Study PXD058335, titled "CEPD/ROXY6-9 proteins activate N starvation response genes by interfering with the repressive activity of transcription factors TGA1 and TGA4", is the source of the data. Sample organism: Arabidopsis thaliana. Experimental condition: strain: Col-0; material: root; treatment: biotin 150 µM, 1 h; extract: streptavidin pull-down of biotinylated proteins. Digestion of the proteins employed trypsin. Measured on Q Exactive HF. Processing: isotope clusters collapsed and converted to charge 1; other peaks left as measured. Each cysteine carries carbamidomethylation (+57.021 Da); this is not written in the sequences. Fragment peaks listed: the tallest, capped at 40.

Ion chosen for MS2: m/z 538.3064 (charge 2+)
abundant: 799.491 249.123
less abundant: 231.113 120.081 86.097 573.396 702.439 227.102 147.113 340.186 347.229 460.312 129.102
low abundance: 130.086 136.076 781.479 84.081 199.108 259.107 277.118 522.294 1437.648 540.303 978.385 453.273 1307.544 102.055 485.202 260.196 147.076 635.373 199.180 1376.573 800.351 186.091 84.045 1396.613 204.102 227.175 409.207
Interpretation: EFPELLSIK
How sure: secure
Other possibilities: none
Formula: C51H82N10O15
Monoisotopic mass: 1074.5961 Da
Precursor error: +2.0 ppm
Intensity explained: 85%
Bond coverage: 7 of 8
From protein: Trifunctional UDP-glucose 4,6-dehydratase/UDP-4-keto-6-deoxy-D-glucose 3,5-epimerase/UDP-4-keto-L-rhamnose-reductase RHM1 (RHM1, Q9SYM5)
Location: 647-655
Organism: Arabidopsis thaliana
Measured neutral mass: 1074.598 Da
Residues whose order the peaks leave open: E1-F2
Fragment ions: y7 (799.49) | a2 (249.12) | immonium F (120.08) | immonium L/I (86.10) | y5 (573.40) | y6 (702.44) | internal PE (227.10) | y1 (147.11) | internal PEL (340.19) | y3 (347.23) | y4 (460.31) | y1-H2O (129.10) | y1-NH3 (130.09) | y7-H2O (781.48) | immonium K-NH3 (84.08) | internal PE-CO (199.11) | b2-H2O (259.11) | b2 (277.12) | internal PELLS (540.30) | internal PELL (453.27) | a1 (102.06) | b4-H2O (485.20) | y2 (260.20) | internal LL-CO (199.18) | immonium E-H2O (84.05) | internal LL (227.18)